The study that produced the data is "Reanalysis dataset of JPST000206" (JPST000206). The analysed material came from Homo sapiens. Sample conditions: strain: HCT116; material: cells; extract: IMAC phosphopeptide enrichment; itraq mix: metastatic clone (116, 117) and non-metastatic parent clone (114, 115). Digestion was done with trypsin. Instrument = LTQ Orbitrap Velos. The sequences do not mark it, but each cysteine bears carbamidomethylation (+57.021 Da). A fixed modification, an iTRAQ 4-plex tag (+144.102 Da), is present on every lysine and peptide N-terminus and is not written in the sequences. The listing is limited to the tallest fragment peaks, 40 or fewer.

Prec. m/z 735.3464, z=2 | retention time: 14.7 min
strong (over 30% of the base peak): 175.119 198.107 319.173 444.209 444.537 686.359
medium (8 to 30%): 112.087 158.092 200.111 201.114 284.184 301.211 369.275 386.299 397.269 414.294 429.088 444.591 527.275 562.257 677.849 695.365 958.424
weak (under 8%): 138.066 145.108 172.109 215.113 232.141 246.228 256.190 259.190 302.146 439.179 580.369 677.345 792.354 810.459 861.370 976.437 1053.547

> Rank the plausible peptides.
RLPS[Phospho]TEQDSGR 90%; or RLPST[Phospho]EQDSGR 5%
Positional isomers that this scan does not fully resolve.

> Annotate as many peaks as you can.
112.09 = imm. R-NH3, 145.11 = whole tag, 158.09 = y1-NH3, 175.12 = y1, 215.11 = y2-NH3, 232.14 = y2, 301.21 = b1, 302.15 = y3-NH3, 319.17 = y3, 386.30 = a2, 397.27 = b2-NH3, 414.29 = b2, 527.28 = b8-H3PO4(2+), 562.26 = y5, 580.37 = b4-H3PO4, 686.36 = precursor-H3PO4(2+), 792.35 = y7, 810.46 = b6-H3PO4, 861.37 = y8-H3PO4, 958.42 = y9-H3PO4, 1053.55 = b8-H3PO4

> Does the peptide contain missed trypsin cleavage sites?
1, on the C-terminal side of R1.

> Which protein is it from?
Zinc finger protein 40 (HIVEP1, P15822), residues 695 to 705.

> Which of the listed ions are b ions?
b1 and b2.